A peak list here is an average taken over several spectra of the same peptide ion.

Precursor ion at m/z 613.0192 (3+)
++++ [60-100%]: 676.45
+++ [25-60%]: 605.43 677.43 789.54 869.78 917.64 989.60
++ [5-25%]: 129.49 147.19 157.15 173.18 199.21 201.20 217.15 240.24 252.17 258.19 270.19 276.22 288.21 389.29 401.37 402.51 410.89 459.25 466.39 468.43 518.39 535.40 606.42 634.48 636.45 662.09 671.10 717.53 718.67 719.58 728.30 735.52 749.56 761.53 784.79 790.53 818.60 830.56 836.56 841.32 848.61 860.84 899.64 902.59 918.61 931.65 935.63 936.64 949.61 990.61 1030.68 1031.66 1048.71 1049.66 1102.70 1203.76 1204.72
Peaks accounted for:
y1+ 147.19
y2+ 276.22
y3+ 389.29
y4+ 518.39
y5+ 605.43
y6+ 676.45
y7+ 789.54
y8+ 902.59
y9+ 989.60
y10+ 1102.70
y11+ 1203.76
y12++ 671.10
y13++ 728.30
y14++ 784.79
y15++ 841.32
y16++ 869.78
b2+ 157.15
b3+ 270.19
b6+ 634.48
b7+ 735.52
b8+ 848.61
b9+ 935.63
b9++ 468.43
b10+ 1048.71
y2-H2O+ 258.19
y12-H2O++ 662.09
b3-H2O+ 252.17
b7-H2O+ 717.53
b8-H2O+ 830.56
b9-H2O+ 917.64
b10-H2O+ 1030.68
y5+ isotope 606.42
y6+ isotope 677.43
y7+ isotope 790.53
b9-H2O+ isotope 918.61
b9+ isotope 936.64
y9+ isotope 990.61
b10-H2O+ isotope 1031.66
b10+ isotope 1049.66
y11+ isotope 1204.72
Rank 1: VGLINHTISLLASEIEK, probability 99%
Share of listed intensity explained: 77%
Bond coverage: 16 of 16
Order taken from the database: none

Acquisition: Material from Zea mays was analysed. For these spectra the fragmentation method was HCD. Fragment masses are of low resolution, good to about 0.5 m/z.